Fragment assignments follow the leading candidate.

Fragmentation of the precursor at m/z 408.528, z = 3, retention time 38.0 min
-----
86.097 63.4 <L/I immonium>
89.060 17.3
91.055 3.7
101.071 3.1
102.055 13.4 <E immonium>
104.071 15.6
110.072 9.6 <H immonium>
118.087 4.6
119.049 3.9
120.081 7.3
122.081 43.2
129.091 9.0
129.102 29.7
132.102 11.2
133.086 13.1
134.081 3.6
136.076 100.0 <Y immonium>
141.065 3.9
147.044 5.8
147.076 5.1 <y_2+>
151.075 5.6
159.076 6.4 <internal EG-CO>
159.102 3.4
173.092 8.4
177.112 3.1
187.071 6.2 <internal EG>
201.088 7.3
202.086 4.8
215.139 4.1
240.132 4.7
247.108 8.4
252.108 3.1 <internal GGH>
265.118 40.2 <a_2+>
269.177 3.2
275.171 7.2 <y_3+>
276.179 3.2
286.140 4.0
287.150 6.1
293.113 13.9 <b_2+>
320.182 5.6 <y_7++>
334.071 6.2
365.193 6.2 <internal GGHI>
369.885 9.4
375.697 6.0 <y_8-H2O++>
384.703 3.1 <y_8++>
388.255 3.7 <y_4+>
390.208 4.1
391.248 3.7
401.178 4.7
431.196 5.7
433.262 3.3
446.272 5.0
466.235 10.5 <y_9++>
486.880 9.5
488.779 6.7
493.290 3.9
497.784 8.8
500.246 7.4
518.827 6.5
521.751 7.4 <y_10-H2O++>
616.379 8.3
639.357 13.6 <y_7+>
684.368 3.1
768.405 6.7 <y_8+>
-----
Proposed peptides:
1) YEYEGGHIKGA: 0.99
PTMs: none
Molecular formula: C55H78N14O18
Matched intensity: 50%
Bond coverage: 6 of 10
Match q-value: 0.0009
Neutral mass: 1222.562 Da
Residues the ladder does not order: Y1-E2, G5-H7, G10-A11

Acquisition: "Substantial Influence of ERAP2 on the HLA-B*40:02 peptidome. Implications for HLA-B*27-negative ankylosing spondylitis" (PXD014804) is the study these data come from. The analysed material came from Homo sapiens. Experimental condition: strain: HMy2.C1R transfected with HLA-B*40:02; material: B lymphoblastoid cells; extract: HLA class I-bound peptides (W6/32 immunoaffinity, acid elution). A protease was not used on the sample before the peptides were measured. Precursors were fragmented using HCD; instrument: Q Exactive.